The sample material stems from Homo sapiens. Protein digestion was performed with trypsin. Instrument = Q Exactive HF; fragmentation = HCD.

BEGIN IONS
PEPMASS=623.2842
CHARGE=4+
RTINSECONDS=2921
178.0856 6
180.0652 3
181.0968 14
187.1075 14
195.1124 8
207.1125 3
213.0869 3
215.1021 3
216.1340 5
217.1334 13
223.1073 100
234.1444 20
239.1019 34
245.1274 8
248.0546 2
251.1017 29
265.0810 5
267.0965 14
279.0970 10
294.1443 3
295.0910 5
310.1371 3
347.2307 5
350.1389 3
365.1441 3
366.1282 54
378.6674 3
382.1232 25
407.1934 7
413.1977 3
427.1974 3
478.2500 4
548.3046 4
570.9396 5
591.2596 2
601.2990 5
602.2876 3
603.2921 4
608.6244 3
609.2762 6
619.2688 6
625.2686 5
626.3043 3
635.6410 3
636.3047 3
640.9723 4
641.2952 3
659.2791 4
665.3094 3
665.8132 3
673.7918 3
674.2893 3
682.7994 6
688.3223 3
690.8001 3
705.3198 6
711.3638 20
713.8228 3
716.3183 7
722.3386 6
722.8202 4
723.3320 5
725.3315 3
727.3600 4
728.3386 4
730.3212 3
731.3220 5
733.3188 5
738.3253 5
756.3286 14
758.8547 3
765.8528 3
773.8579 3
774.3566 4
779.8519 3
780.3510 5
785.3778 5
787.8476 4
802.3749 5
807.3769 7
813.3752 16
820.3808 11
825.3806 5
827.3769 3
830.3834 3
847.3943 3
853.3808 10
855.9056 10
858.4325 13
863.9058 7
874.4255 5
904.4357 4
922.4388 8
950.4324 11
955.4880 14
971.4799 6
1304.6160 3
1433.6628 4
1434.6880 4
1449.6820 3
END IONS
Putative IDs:
#1 SYD[Carbamidomethyl]VPPPPM[Oxidation]EPDHPFYSNISK: 20%
#2 [Carbamidomethyl]-SYDVPPPPM[Oxidation]EPDHPFYSNISK: 5%
Identified fragments for the leading candidate:
  216.1340 y2-H2O+
  223.1073 a2+
  234.1444 y2+
  251.1017 b2+
  347.2307 y3+
  365.1441 int. YSN
  478.2500 y8++
  548.3046 y5+
  619.2688 b5+
  711.3638 y6+
  716.3183 b6+
  785.3778 a7+
  813.3752 b7+
  830.3834 y14-H2O++
  858.4325 y7+
  955.4880 y8+
  1304.6160 y11+
  1433.6628 y12+